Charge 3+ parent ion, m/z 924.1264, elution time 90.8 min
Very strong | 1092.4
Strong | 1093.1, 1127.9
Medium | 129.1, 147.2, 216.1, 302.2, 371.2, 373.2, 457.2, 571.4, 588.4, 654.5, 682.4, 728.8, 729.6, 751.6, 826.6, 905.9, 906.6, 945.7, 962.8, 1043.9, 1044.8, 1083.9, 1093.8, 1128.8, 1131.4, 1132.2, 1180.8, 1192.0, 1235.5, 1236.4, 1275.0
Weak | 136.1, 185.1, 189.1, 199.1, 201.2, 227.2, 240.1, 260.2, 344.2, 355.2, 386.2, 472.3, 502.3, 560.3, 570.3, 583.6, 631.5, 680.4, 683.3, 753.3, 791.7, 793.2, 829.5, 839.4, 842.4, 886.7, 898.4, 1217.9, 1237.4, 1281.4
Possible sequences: {"MGLSQAPPVSWN[Deamidated]GERESDVVQELLK": "low", "MGLSQAPPVSWNGERESDVVQ[Deamidated]ELLK": "low"}
The doubt is over which residue is modified.
From protein: Ubiquitin carboxyl-terminal hydrolase 36 (USP36, Q9P275); Species: Homo sapiens; Measured neutral mass: 2769.357 Da
Annotation for the leading candidate: 147.2: y1 +K | 260.2: y2 +L | 373.2: y3 +L | 502.3: y4 +E | 472.3: y8 2+ | 751.6: y13 2+ | 945.7: y16 2+ +SWN[Deamidated] | 1043.9: y18 2+ +PV | 1092.4: y19 2+ +P | 1127.9: y20 2+ +A | 1235.5: y22 2+ +SQ | 189.1: b2 +MG | 302.2: b3 +L | 588.4: b6 +SQA | 129.1: y1-H2O | 355.2: y3-H2O | 1083.9: y19-NH3 2+ | 371.2: b4-H2O | 570.3: b6-H2O | 962.8: b18-H2O 2+ | 728.8: b14 2+ or y19 3+

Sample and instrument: Source species: Homo sapiens. Sample conditions: strain: HEK293T; material: cells; extract: GFP-Trap immunoprecipitate, on-bead tryptic digest. Peptides were generated by digestion with trypsin. Peptides were fragmented with HCD and the spectra were recorded on Orbitrap Fusion. Fragments were measured at unit resolution, so match them within 0.5 m/z.